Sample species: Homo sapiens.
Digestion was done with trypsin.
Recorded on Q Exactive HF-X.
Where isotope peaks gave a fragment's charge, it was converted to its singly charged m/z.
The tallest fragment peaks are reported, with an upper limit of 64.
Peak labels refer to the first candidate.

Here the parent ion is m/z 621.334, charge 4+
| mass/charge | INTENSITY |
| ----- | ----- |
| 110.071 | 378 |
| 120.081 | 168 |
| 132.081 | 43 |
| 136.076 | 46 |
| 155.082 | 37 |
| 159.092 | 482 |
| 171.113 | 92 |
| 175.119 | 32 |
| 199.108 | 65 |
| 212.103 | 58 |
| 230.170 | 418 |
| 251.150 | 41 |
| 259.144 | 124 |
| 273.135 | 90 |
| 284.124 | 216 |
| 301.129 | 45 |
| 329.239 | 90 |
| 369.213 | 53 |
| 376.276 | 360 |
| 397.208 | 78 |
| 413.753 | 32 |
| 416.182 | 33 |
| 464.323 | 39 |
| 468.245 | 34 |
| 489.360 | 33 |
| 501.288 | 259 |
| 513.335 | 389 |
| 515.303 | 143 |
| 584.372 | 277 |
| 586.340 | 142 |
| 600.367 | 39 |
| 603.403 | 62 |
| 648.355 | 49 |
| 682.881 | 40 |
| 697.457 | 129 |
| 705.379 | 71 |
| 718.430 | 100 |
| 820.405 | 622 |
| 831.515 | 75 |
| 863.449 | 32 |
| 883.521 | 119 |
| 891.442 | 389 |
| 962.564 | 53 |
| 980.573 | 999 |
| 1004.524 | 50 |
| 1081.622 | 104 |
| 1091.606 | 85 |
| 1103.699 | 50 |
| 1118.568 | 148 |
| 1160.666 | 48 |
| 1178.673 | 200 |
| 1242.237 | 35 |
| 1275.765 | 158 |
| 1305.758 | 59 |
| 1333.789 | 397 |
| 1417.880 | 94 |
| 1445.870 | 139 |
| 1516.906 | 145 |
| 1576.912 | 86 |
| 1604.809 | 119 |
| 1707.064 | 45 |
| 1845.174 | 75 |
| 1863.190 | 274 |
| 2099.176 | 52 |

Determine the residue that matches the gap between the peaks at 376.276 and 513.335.
For a gap of 137.059, the match is histidine (H), with residue mass 137.059.

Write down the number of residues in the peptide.
Length: 19 residues.

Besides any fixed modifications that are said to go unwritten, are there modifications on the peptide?
The answer is yes: a TMT 6/10/11-plex tag on the N-terminus and a TMT 6/10/11-plex tag on K19.

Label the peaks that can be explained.
376.276 = y1 +K[+229.1629] | 513.335 = y2 +H | 584.372 = y3 +A | 697.457 = y4 +I | 413.753 = y5^2 +E | 883.521 = y6 +G | 980.573 = y7 +P | 1081.622 = y8 +T | 1178.673 = y9 +P | 682.881 = y10^2 +W | 329.239 = b1 +[+229.1629]-V | 501.288 = b3 +GD | 648.355 = b4 +F | 705.379 = b5 +G | 820.405 = b6 +D | 891.442 = b7 +A | 1004.524 = b8 +I | 1118.568 = b9 +N | 962.564 = y7-18 | 1160.666 = y9-18 | 863.449 = a7 | 155.082 = internal-PG | 171.113 = internal-PT-28 | 199.108 = internal-PT | 273.135 = internal-NW-28 | 284.124 = internal-PGE | 301.129 = internal-NW | 397.208 = internal-PGEI | 468.245 = internal-PGEIA | 110.071 = Imm-H | 120.081 = Imm-F | 159.092 = Imm-W | 230.170 = cleaved tag

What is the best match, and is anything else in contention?
[+229.1629]-VGDFGDAINWPTPGEIAHK[+229.1629] (near certain, 99%)

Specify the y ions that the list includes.
y1, y2, y3, y4, y5, y6, y7, y8, y9 and y10.

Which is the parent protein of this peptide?
La-related protein 1 (LARP1, Q6PKG0), residues 167 to 185.

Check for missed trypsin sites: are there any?
None were missed.

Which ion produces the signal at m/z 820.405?
m/z 820.405, ion b6, the first 6 residues (VGDFGD), charge 1+.